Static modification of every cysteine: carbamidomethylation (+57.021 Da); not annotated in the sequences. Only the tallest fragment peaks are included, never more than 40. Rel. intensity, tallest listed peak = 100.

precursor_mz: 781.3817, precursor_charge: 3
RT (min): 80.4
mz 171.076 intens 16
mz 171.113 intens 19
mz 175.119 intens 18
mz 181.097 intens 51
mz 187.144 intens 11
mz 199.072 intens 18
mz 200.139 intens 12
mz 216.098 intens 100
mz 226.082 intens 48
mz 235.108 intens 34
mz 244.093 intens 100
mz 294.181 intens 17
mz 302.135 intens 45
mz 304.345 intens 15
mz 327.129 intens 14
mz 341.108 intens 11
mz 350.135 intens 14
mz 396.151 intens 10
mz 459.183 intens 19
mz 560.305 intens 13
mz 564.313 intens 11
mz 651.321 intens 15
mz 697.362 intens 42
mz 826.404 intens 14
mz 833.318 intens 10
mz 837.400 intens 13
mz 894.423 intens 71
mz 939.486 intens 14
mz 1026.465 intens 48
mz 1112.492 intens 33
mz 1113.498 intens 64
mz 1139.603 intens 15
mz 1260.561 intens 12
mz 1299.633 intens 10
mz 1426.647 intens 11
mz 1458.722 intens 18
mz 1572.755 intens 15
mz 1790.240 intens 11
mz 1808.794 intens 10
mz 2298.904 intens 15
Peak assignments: 560.31 -> y5; 697.36 -> y6 +H; 826.40 -> y7 +E; 939.49 -> y8 +I; 1139.60 -> y10 +SI; 1458.72 -> y13 +GDF; 1572.76 -> y14 +N; 244.09 -> b2 +NE; 459.18 -> b4 +NT; 226.08 -> b2-H2O; 341.11 -> b3-NH3; 216.10 -> a2; 350.14 -> DFS internal
Match: NENTPTLNGDFSIIEHADNIK
Posterior probability: 90%
Mods: none | Chemical formula: C100H156N28O37 | Precursor error: +2.0 ppm | Backbone bonds with an ion: 9 of 20 | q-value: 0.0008 | Measured neutral mass: 2341.123 Da | Residues whose order the peaks leave open: N1-E2, N3-T4, P5-L7, G9-F11, S12-I13, A17-K21

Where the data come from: Digestion enzyme: trypsin. Acquisition instrument: Q Exactive.